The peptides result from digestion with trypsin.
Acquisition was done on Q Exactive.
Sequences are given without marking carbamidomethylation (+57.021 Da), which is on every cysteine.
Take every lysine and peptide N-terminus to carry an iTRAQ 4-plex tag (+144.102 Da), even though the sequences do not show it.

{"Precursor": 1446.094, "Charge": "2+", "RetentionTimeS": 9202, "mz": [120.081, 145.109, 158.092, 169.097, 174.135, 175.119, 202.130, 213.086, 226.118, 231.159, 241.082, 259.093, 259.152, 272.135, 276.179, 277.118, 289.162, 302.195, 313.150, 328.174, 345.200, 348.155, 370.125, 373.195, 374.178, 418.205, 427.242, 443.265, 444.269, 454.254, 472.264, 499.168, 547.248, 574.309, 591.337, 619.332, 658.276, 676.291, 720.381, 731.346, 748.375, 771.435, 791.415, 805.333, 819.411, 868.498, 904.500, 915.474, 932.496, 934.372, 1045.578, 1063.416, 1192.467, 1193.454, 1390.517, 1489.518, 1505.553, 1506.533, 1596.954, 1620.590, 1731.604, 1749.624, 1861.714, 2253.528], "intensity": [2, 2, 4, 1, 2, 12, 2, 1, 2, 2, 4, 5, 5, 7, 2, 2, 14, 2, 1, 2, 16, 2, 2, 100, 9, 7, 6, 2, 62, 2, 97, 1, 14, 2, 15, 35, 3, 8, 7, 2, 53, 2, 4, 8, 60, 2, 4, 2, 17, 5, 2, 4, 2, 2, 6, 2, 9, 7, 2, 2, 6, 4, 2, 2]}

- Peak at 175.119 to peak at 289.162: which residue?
  The spacing of 114.043 matches asparagine (N), whose residue mass is 114.043.

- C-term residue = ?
  The residue is arginine (R).

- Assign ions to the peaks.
  175.12 = y1, 289.16 = y2, 418.21 = y3, 547.25 = y4, 676.29 = y5, 805.33 = y6, 934.37 = y7, 1063.42 = y8, 1192.47 = y9, 202.13 = b1, 259.15 = b2, 373.20 = b3, 472.26 = b4, 619.33 = b5, 748.38 = b6, 819.41 = b7, 932.50 = b8, 1045.58 = b9, 158.09 = y1-NH3, 272.14 = y2-NH3, 658.28 = y5-H2O, 1390.52 = y11-H3PO4, 1505.55 = y12-H3PO4, 1620.59 = y13-H3PO4, 1861.71 = y15-H3PO4, 454.25 = b4-H2O, 731.35 = b6-NH3, 915.47 = b8-NH3, 174.14 = a1, 231.16 = a2, 345.20 = a3, 444.27 = a4, 591.34 = a5, 720.38 = a6, 791.42 = a7, 904.50 = a8, 241.08 = int EE-H2O, 259.09 = int EE, 277.12 = int FE, 348.16 = int FEA, 120.08 = immonium F, 145.11 = whole tag

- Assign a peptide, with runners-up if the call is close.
  GGNVFEALIQDDS(+79.97)EEEEEEEENR (0.99)

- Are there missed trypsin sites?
  Missed cleavages: none.

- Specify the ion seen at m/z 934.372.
  What appears at m/z 934.372 is y7, namely the last 7 residues (EEEEENR), charge 1+.

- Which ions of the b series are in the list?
  b1, b2, b3, b4, b5, b6, b7, b8 and b9.

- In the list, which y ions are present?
  y1, y2, y3, y4, y5, y6, y7, y8 and y9.